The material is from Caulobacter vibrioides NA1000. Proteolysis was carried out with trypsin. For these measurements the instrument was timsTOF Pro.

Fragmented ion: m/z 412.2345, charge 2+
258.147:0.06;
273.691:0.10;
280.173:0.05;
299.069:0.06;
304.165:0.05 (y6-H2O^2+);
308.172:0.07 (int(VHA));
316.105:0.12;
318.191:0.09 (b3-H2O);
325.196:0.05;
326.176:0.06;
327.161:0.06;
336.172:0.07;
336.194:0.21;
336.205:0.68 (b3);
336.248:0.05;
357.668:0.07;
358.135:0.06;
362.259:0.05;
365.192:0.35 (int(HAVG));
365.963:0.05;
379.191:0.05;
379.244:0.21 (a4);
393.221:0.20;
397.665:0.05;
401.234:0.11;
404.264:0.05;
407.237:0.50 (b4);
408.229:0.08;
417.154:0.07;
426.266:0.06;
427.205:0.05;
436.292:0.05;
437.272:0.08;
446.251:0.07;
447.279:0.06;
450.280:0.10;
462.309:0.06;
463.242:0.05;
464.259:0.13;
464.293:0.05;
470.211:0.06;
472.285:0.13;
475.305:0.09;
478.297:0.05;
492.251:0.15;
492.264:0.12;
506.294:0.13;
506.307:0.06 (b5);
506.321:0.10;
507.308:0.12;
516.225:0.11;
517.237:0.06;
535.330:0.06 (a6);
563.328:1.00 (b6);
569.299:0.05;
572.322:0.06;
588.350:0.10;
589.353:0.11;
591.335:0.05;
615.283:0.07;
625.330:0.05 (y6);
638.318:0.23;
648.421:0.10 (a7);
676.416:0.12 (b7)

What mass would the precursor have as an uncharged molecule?
Subtract 1.00728 from the m/z and multiply the result by 2: 822.454 Da.

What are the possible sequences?
VVHAVGIE - 99%